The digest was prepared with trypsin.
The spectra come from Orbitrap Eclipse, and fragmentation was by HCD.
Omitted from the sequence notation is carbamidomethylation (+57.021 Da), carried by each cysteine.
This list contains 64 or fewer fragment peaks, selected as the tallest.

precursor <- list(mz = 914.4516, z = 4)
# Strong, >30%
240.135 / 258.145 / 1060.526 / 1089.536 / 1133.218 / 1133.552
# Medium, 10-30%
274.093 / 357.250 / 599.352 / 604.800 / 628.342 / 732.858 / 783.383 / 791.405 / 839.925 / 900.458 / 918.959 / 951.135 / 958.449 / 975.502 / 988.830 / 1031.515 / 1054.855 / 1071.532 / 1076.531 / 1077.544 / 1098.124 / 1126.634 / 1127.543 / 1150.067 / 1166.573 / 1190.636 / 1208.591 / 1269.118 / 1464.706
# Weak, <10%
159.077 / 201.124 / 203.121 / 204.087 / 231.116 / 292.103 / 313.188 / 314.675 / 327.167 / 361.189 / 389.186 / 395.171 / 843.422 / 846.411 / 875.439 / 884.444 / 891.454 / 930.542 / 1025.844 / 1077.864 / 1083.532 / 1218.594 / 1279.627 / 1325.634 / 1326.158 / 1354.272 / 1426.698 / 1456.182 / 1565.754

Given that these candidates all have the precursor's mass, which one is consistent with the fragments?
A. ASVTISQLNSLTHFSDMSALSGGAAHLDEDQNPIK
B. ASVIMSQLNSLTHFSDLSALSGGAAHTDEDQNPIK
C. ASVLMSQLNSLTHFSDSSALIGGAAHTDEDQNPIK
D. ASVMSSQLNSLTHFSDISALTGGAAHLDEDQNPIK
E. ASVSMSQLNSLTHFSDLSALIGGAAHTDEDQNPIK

D, i.e. ASVMSSQLNSLTHFSDISALTGGAAHLDEDQNPIK. Match counts for b and y ions: 13 for A, 9 for B, 13 for C, 30 for D and 23 for E.

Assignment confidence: 99%
Peak assignments: 357.250 is y3; 599.352 is y5; 843.422 is y7; 958.449 is y8; 1071.532 is y9; 1208.591 is y10; 604.800 is y10++; 1279.627 is y11; 1464.706 is y14; 732.858 is y14++; 1565.754 is y15; 783.383 is y15++; 839.925 is y16++; 875.439 is y17++; 918.959 is y18++; 975.502 is y19++; 1076.531 is y21++; 1150.067 is y22++; 1218.594 is y23++; 1269.118 is y24++; 846.411 is y24+++; 951.135 is y27+++; 988.830 is y28+++; 1031.515 is y29+++; 1060.526 is y30+++; 1089.536 is y31+++; 1133.218 is y32+++; 159.077 is b2; 258.145 is b3; 389.186 is b4; 240.135 is b3-H2O; 361.189 is a4; 201.124 is int(SL); 203.121 is int(VM-CO); 231.116 is int(VM); 1133.552 is y32+++ isotope